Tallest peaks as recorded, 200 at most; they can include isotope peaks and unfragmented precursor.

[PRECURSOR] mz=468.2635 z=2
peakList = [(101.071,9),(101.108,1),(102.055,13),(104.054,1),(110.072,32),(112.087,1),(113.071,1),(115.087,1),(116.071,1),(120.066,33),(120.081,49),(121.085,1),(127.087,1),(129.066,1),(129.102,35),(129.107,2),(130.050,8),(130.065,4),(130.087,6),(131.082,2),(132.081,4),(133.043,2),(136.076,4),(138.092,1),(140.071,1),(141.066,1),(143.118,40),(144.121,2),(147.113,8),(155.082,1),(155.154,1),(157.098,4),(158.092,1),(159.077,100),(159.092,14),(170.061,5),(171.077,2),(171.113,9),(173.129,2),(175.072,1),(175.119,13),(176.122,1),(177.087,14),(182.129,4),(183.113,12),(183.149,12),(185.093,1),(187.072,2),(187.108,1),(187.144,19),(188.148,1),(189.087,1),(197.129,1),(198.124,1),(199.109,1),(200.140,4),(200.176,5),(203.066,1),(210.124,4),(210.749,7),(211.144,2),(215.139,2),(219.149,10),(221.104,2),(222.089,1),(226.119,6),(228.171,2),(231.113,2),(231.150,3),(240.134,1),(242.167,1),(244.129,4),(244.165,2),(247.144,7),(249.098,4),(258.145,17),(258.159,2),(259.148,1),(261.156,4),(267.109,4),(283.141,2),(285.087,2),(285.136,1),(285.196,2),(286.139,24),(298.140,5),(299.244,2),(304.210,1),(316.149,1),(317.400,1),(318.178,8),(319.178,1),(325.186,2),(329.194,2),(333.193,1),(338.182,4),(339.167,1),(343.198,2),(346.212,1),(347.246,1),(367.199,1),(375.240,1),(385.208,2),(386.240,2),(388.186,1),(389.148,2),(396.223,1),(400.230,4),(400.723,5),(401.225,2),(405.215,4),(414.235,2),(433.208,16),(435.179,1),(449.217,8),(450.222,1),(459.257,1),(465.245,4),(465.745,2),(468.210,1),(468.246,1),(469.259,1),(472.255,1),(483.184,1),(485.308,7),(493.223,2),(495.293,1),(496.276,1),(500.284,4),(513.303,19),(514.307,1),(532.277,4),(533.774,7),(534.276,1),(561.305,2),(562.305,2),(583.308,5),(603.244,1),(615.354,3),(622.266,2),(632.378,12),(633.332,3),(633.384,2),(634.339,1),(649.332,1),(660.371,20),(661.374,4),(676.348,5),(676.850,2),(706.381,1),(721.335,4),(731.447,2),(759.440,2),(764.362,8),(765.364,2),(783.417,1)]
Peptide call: KVDAVFVGT
ID confidence: firm, 99%
Modifications: none; Elemental formula: C43H70N10O13; Calculated monoisotopic mass: 934.5124 Da; Mass error: +0.1 ppm; Backbone bonds with an ion: 7 of 8; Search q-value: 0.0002; Source protein: Pyridoxal kinase (PDXK, O00764); Organism: Homo sapiens; Precursor neutral mass: 934.512 Da
Interpreted peaks:
mz,ion
120.066,y1+
177.087,y2+
228.171,b2+
343.198,b3+
414.235,b4+
513.303,b5+
660.371,b6+
759.440,b7+
102.055,y1-H2O+
159.077,y2-H2O+
258.145,y3-H2O+
405.215,y4-H2O+
211.144,b2-NH3+
325.186,b3-H2O+
396.223,b4-H2O+
199.109,b4-NH3++
495.293,b5-H2O+
496.276,b5-NH3+
101.108,a1+
200.176,a2+
386.240,a4+
485.308,a5+
632.378,a6+
731.447,a7+
459.257,p-H2O++
286.139,int VDA
346.212,int VFV
385.208,int VDAV
433.208,int DAVF
120.081,immonium F
121.085,immonium F M+1
259.148,y3-H2O+ M+1
514.307,b5+ M+1
633.384,a6+ M+1
661.374,b6+ M+1

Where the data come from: Sampled organism(s): Homo sapiens. Conditions of this sample: material: brain microvessels; extract: tryptic peptides (FASP). Digestion enzyme: trypsin. These are HCD spectra acquired on Q Exactive HF.